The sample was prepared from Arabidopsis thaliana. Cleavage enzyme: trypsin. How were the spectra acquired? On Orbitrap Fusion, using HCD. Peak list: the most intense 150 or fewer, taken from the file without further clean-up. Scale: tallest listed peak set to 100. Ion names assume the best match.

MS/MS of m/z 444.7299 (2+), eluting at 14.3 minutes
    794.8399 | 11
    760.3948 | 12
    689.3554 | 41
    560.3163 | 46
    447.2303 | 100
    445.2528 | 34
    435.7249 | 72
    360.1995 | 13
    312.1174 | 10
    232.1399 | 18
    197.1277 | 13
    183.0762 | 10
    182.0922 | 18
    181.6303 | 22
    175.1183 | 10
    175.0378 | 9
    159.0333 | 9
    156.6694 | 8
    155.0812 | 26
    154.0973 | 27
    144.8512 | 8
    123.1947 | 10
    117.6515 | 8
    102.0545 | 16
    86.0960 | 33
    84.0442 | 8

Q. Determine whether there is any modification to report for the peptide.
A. The answer is no.

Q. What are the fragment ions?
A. 84.0442 = imm E-H2O, 86.0960 = imm L/I, 102.0545 = imm E, 175.1183 = y1, 182.0922 = b2-H2O, 183.0762 = b2-NH3, 232.1399 = y2, 312.1174 = b3-NH3, 360.1995 = y3, 435.7249 = parent-H2O²⁺, 447.2303 = y4, 560.3163 = y5, 689.3554 = y6, 760.3948 = y7

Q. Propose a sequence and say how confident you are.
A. QAEISQGR
Confidence: 0.99